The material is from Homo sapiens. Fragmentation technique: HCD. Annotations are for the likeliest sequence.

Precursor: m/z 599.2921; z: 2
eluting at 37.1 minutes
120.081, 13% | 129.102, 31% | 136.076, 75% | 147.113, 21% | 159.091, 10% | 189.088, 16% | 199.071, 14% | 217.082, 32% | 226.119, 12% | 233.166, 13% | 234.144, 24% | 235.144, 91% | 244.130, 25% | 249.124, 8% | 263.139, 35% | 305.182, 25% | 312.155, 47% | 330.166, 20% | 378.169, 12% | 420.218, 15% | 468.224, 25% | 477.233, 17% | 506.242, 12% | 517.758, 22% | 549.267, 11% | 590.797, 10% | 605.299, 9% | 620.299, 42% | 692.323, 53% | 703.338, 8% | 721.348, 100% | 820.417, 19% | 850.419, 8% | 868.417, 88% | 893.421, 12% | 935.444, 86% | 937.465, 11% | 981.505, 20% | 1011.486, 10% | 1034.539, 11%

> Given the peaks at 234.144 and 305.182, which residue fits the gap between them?
The peaks are 71.038 apart, matching alanine (A) with residue mass 71.037.

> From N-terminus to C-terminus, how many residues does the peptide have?
11 residues.

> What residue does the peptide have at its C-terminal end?
K, that is, lysine.

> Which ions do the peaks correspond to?
147.113 [y1 +K], 234.144 [y2 +S], 305.182 [y3 +A], 477.233 [y5 +GD], 605.299 [y6 +Q], 692.323 [y7 +S], 820.417 [y8 +K], 935.444 [y9 +D], 468.224 [y9++], 517.758 [y10++ +V], 263.139 [b2 +YV], 378.169 [b3 +D], 721.348 [b6 +KSQ], 129.102 [y1-H2O], 703.338 [b6-H2O], 235.144 [a2], 244.130 [internal DK], 136.076 [imm Y]

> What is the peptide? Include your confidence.
YVDKSQGDASK (high, 99%)

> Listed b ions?
b2, b3 and b6.

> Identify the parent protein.
Filamin-A (FLNA, P21333), residues 373 to 383.

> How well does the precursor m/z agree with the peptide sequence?
Since the calculated m/z is 599.2909, the error works out to +1.9 ppm.

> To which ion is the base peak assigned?
That peak, m/z 721.348, is b6: the first 6 residues (YVDKSQ), charge 1+.